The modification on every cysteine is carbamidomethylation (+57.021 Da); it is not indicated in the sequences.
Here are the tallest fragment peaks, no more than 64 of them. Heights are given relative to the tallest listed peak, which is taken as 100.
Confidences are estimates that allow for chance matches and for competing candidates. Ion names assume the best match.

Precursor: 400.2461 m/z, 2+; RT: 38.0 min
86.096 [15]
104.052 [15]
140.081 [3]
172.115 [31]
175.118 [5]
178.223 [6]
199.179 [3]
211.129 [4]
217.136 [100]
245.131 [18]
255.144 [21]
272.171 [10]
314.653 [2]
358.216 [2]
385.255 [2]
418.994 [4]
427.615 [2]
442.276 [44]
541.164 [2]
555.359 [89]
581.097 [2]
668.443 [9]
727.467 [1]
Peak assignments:
m/z 175.12: y1
m/z 272.17: y2
m/z 385.26: y3
m/z 442.28: y4
m/z 555.36: y5
m/z 668.44: y6
m/z 245.13: b2
m/z 358.22: b3
m/z 255.14: y2-NH3
m/z 217.14: a2
m/z 86.10: imm L/I
m/z 104.05: imm M
Sequences that fit:
- MIIGIPR | 0.98
Error: -1.2 ppm | Explained intensity: 85% | Neutral mass: 798.478 Da | Order taken from the database: none

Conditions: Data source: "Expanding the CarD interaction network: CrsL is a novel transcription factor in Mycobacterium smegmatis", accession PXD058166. The sample under study is from Mycolicibacterium smegmatis. Sample details: material: cells; genotype: wild type (untagged); time: stationary phase (24 h); medium: Middlebrook 7H9 with 0.2% glycerol and 0.05% Tween 80; extract: anti-FLAG immunoprecipitation eluate. Proteins were digested with trypsin. Setup: Orbitrap Fusion Lumos, HCD.